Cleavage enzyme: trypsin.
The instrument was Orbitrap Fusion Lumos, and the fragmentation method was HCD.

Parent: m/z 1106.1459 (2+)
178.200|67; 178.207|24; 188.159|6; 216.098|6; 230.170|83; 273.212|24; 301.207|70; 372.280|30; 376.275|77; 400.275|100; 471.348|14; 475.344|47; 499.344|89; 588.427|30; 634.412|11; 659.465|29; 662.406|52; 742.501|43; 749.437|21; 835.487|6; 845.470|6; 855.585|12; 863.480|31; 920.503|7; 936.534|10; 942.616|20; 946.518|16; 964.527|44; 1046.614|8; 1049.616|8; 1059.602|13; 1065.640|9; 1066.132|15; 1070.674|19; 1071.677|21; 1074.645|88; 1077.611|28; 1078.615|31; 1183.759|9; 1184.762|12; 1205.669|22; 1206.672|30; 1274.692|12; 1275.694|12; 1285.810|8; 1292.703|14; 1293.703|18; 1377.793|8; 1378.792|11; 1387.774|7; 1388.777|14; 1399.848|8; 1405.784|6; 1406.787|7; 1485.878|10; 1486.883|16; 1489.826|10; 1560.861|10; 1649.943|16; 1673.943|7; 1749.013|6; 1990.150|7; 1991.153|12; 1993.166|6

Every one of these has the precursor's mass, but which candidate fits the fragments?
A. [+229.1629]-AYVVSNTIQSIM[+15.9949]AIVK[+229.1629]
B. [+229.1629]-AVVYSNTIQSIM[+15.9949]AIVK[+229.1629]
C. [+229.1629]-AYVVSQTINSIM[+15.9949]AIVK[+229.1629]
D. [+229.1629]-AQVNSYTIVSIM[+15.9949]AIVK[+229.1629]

Final answer: B, [+229.1629]-AVVYSNTIQSIM[+15.9949]AIVK[+229.1629]. The matched b and y ions number 13 for A, 15 for B, 10 for C and 8 for D.

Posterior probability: 0.99
Assignments: internal NT 216.098; tag ion 230.170; a(1) 273.212; b(1) 301.207; a(2) 372.280; y(1) 376.275; b(2) 400.275; a(3) 471.348; y(2) 475.344; b(3) 499.344; y(3) 588.427; a(4) 634.412; y(4) 659.465; b(4) 662.406; y(5)-CH4SO 742.501; b(5) 749.437; a(6) 835.487; b(6)-H2O 845.470; y(6)-CH4SO 855.585; b(6) 863.480; a(7) 936.534; y(7)-CH4SO 942.616; b(7)-H2O 946.518; b(7) 964.527; a(8) 1049.616; b(8)-H2O 1059.602; y(8)-CH4SO 1070.674; y(8)-CH4SO iso1 1071.677; b(8) 1077.611; b(8) iso1 1078.615; y(9)-CH4SO 1183.759; y(9)-CH4SO iso1 1184.762; b(9) 1205.669; b(9) iso1 1206.672; b(10)-H2O 1274.692; b(10)-H2O iso1 1275.694; b(10) 1292.703; b(10) iso1 1293.703; a(11) 1377.793; a(11) iso1 1378.792; b(11)-H2O 1387.774; b(11) 1405.784; b(11) iso1 1406.787; y(12)-CH4SO 1485.878; y(12)-CH4SO iso1 1486.883